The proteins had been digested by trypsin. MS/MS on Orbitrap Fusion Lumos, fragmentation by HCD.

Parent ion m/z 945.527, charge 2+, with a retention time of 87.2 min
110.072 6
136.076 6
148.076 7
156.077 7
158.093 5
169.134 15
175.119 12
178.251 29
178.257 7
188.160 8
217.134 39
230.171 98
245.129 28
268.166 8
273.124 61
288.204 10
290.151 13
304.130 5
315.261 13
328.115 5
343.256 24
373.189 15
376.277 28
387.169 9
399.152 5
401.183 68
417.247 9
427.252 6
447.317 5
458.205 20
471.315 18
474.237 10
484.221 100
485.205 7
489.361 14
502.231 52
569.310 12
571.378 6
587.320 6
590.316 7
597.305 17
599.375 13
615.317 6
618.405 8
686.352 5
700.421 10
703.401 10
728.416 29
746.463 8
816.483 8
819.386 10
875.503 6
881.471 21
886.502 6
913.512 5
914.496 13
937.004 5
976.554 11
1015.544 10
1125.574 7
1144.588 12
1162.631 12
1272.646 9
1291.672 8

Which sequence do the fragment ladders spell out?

Since the precursor at m/z 945.527 has charge 2+, its neutral mass is 1889.039 Da.

Starting from water plus a proton (19.018), the y series reads from the C-terminus:
y1 376.277: +357.259 = K(+229.16)
y2 489.361: +113.084 = L/I
y3 618.405: +129.044 = E
y4 746.463: +128.058 = Q
y5 875.503: +129.040 = E
y6 976.554: +101.051 = T
y7 1162.631: +186.077 = W
y8 1291.672: +129.041 = E
Step from the final y ion to the whole peptide (MH+): 598.37 = an unread stretch

b series, read from the N-terminus, beginning at a proton (1.007):
b1 343.256: +342.249 = L/I with the terminal +229.16
b2 471.315: +128.059 = Q
b3 599.375: +128.060 = Q
b4 728.416: +129.041 = E
b5 914.496: +186.080 = W
b6 1015.544: +101.048 = T
b7 1144.588: +129.044 = E
b8 1272.646: +128.058 = Q
Between the last b ion and the whole peptide (MH+ - H2O): 599.39 = an unread stretch

This spectrum was matched to [+229.1629]-LQQEWTEQELK[+229.1629], which has a computed mass of 1889.030 Da. Telling L from I takes more than these masses.

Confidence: 99%
Peaks accounted for:
230.171  tag ion
728.416  b4
376.277  y1
343.256  b1
471.315  b2
489.361  y2
315.261  a1
914.496  b5
599.375  b3
1144.588  b7
1162.631  y7
976.554  y6
1015.544  b6
700.421  a4
1272.646  b8
618.405  y3
1291.672  y8
746.463  y4
571.378  a3
886.502  a5
875.503  y5
937.004  prec-NH3 2+